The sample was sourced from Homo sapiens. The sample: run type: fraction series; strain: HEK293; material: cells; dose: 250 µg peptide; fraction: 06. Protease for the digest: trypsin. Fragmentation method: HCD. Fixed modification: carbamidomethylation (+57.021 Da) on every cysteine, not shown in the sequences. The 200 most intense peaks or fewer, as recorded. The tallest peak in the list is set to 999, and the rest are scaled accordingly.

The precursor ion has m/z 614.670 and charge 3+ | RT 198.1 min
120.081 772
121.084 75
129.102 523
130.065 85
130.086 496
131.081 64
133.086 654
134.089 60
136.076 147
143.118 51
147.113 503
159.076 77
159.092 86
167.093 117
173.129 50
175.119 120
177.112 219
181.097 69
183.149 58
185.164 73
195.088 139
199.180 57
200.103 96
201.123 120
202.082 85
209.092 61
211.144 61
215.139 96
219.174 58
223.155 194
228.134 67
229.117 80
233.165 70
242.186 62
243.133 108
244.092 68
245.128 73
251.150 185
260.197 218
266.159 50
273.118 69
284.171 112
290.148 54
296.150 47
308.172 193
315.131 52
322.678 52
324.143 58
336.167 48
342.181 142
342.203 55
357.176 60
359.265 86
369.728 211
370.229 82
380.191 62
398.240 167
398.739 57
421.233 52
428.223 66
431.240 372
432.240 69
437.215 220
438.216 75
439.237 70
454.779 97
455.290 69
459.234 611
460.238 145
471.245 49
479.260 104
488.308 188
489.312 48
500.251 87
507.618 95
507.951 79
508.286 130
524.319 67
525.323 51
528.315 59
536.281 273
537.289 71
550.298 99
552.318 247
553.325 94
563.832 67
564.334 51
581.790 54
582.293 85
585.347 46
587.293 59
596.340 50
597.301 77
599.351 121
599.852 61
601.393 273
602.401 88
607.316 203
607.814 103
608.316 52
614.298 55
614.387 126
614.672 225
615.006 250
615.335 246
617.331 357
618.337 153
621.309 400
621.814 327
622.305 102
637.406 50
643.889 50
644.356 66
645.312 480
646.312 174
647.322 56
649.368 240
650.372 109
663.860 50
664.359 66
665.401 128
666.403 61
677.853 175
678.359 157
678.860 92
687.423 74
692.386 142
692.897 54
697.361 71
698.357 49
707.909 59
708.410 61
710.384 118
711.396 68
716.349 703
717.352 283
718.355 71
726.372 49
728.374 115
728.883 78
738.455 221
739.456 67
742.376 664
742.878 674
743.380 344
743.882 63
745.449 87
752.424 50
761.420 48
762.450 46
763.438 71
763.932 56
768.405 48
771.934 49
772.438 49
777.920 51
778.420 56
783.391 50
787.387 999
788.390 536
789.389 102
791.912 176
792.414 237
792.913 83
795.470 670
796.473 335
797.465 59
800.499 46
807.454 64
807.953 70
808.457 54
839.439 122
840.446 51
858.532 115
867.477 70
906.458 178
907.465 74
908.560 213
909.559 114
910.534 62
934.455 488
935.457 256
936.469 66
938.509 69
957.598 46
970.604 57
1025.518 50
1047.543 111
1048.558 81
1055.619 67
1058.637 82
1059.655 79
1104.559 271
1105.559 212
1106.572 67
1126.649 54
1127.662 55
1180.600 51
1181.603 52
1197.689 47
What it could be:
1) (pyro)-QPLHWAAFLGHLEVLK [99%]
Modified residues: cyclisation to pyroglutamate on the N-terminus; Calculated monoisotopic mass: 1840.9988 Da; Share of listed intensity explained: 68%; Protein: Serine/threonine-protein phosphatase 6 regulatory ankyrin repeat subunit C (ANKRD52, Q8NB46); Protein positions: 175-190; Protein's organism: Homo sapiens; Measured neutral mass: 1840.988 Da
Interpreted peaks:
imm F 120.081
imm F M+1 121.084
y1-H2O 129.102
y1-NH3 130.086
y1 147.113
imm W 159.092
internal GH-CO 167.093
a2 181.097
internal PL-CO 183.149
internal GH 195.088
internal EV-CO 201.123
b2 209.092
internal PL 211.144
internal LE-CO 215.139
internal LH-CO 223.155
internal EV 229.117
y2-H2O 242.186
internal LE 243.133
internal LH 251.150
y2 260.197
internal AAF 290.148
internal HW-CO 296.150
internal LGH 308.172
internal HW 324.143
internal LEV 342.203
y3 359.265
y6^2+ 369.728
y6^2+ M+1 370.229
internal HLE 380.191
y7^2+ 398.240
y7^2+ M+1 398.739
a4 431.240
a4 M+1 432.240
internal GHLE 437.215
internal GHLE M+1 438.216
y8^2+ 454.779
b4 459.234
b4 M+1 460.238
internal HLEV 479.260
y4 488.308
y4 M+1 489.312
y13^3+ 507.618
y13^3+ M+1 507.951
y13^3+ M+2 508.286
y9^2+ 528.315
y10^2+ 563.832
y10^2+ M+1 564.334
y11^2+ 599.351
y11^2+ M+1 599.852
y5 601.393
y5 M+1 602.401
parent^3+ 614.672
parent^3+ M+1 615.006
parent^3+ M+2 615.335
b11^2+ 621.309
b11^2+ M+1 621.814
b5 645.312
b5 M+1 646.312
b5 M+2 647.322
b12^2+ 677.853
b12^2+ M+1 678.359
b12^2+ M+2 678.860
y12^2+ 692.386
b6 716.349
b6 M+1 717.352
b6 M+2 718.355
y6 738.455
y6 M+1 739.456
b13^2+ 742.376
b13^2+ M+1 742.878
b13^2+ M+2 743.380
b13^2+ M+3 743.882
b14-NH3^2+ 783.391
b7 787.387
b7 M+1 788.390
b7 M+2 789.389
b14^2+ 791.912
b14^2+ M+1 792.414
b14^2+ M+2 792.913
y7 795.470
y7 M+1 796.473
b15-H2O^2+ 839.439
a8 906.458
a8 M+1 907.465
y8 908.560
y8 M+1 909.559
b8 934.455
b8 M+1 935.457
b8 M+2 936.469
b9 1047.543
y9 1055.619
b10 1104.559
b10 M+1 1105.559
y10 1126.649
y10 M+1 1127.662
y11 1197.689
Apparently also in the isolation window: ASPPFPLISNAQDLAQEVQTVLKPVHHK [z=5] - b2 159.076, y2 284.171, y3 421.233, b5 500.251, b6 597.301, b7 710.384, y6 745.449, y7 858.532, y8 957.598, y9 1058.637